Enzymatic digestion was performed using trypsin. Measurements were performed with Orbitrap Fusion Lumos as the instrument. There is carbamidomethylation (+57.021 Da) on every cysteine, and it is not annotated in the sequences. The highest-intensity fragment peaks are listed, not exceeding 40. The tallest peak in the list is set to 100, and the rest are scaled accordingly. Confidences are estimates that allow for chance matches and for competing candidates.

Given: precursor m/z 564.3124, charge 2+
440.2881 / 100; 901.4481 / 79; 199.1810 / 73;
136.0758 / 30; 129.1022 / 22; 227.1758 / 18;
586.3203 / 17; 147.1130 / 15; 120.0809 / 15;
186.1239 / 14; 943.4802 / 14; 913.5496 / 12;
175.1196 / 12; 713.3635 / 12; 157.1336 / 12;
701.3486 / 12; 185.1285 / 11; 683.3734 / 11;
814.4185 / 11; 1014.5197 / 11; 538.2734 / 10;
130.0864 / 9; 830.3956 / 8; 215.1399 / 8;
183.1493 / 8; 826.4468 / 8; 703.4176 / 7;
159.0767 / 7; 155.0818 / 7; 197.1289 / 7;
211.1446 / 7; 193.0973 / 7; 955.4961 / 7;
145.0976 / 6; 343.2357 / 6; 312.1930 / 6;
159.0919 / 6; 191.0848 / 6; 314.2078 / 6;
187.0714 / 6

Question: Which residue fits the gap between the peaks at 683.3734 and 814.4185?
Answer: Peak-to-peak difference 131.0451; matches methionine (M), residue mass 131.0405.

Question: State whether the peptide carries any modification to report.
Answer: No, there is none to report.

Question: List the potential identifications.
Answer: LISMQDPPVK
Confidence: 99%

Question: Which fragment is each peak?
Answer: 129.1022 -> y_1-H2O, 130.0864 -> y_1-NH3, 147.1130 -> y_1, 197.1289 -> int PV, 199.1810 -> a_2, 227.1758 -> b_2, 314.2078 -> b_3, 343.2357 -> y_3, 440.2881 -> y_4, 683.3734 -> y_6, 814.4185 -> y_7, 901.4481 -> y_8

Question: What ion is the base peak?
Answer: m/z 440.2881 is due to y_4, that is, the last 4 residues (PPVK), charge 1+.

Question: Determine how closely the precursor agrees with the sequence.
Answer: The calculated m/z is 564.3101, so the error is +4.1 ppm.